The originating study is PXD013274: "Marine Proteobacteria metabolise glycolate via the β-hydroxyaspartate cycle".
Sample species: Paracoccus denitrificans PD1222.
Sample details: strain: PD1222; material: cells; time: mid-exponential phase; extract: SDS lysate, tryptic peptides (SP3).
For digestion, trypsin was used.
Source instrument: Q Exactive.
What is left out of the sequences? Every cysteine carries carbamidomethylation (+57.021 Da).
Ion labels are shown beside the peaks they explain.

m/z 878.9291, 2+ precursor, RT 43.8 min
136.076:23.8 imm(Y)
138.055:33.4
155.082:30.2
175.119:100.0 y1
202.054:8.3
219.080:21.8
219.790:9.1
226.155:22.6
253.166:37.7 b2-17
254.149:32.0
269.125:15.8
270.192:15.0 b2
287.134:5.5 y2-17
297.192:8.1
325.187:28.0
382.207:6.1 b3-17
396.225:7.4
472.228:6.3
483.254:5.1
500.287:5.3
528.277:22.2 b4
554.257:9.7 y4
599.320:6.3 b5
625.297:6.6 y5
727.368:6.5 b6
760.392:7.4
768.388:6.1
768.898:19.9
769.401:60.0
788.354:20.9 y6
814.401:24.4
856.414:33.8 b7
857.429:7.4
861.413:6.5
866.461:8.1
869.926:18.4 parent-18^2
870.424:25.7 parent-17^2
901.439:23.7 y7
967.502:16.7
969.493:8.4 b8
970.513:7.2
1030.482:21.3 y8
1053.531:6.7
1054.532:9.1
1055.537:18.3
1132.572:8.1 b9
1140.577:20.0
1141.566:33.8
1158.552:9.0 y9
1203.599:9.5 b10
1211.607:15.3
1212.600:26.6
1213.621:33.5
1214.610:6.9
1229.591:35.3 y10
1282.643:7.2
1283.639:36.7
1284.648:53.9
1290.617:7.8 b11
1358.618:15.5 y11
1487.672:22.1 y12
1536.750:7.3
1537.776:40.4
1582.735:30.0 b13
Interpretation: LREEAQEIYASYER
Assignment confidence: 0.99
PTMs: none; Elemental formula: C76H117N21O27; Monoisotopic mass: 1755.8428 Da; Precursor error: +0.5 ppm; Source protein: ATP synthase subunit b (atpF, A1B616); Location: 73-86; Observed mass: 1755.844 Da; Order taken from the database: L1-R2, Y12-E13